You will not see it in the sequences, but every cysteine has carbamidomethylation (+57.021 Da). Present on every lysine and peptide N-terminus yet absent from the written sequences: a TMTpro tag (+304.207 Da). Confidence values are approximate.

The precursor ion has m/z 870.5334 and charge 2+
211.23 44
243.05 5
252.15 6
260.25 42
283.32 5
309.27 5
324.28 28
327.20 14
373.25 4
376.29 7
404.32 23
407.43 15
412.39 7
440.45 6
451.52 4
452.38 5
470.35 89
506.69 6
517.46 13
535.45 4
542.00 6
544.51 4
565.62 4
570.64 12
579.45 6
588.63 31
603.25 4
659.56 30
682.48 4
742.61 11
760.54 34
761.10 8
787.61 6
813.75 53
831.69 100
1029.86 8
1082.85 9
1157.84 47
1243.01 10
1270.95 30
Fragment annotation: 260.25 [y_2 +LQ]; 373.25 [y_3 +I]; 470.35 [y_4 +P]; 404.32 [b_1 +V]; 517.46 [b_2 +L]; 588.63 [b_3 +A]; 659.56 [b_4 +A]; 760.54 [b_5 +T]; 831.69 [b_6 +A]; 1029.86 [b_8 +PT]; 1157.84 [b_10 +AG]; 1270.95 [b_11 +I]; 452.38 [y_4-H2O]; 565.62 [y_5-H2O]; 570.64 [b_3-H2O]; 742.61 [b_5-H2O]; 813.75 [b_6-H2O]; 1082.85 [b_9-H2O]; 376.29 [a_1]; 1243.01 [a_11]
ID: VLAATAPTAGIPILQ (confidence 99%)
Modifications: only the fixed ones
Molecular formula: C74[13C]7H139N17[15N]2O22
Theoretical neutral mass: 1739.0518 Da
Mass error: +0.3 ppm
Explained intensity: 75%
Bonds covered: 11 of 14
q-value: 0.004
From protein: Protein capicua homolog (Cic, Q924A2)
Protein positions: 1781-1795
Species: Mus musculus
Observed mass: 1739.052 Da
Cleavage: one end was not made by the enzyme
Order not fixed by the main ion series: P7-T8, A9-G10, L14-Q15

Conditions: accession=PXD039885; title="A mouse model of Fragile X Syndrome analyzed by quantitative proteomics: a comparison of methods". The sample was sourced from Mus musculus. Cryopulverized cerebellum lysed by sonication, DTT/CAA, SP3 cleanup and on-bead Trypsin/LysC digestion; TMTpro labeling and high pH reverse phase fractionation; EASY-nLC 1200, 50 cm EASY-Spray column, Orbitrap Eclipse with MS2, SPS-MS3 or RTS-MS3 acquisition. Conditions of this sample: material: cerebellum; tmt mix: wild type and Fmr1 knockout. Protease used: trypsin. Acquired on Orbitrap Eclipse with HCD. Fragment m/z values are accurate only to about 0.5.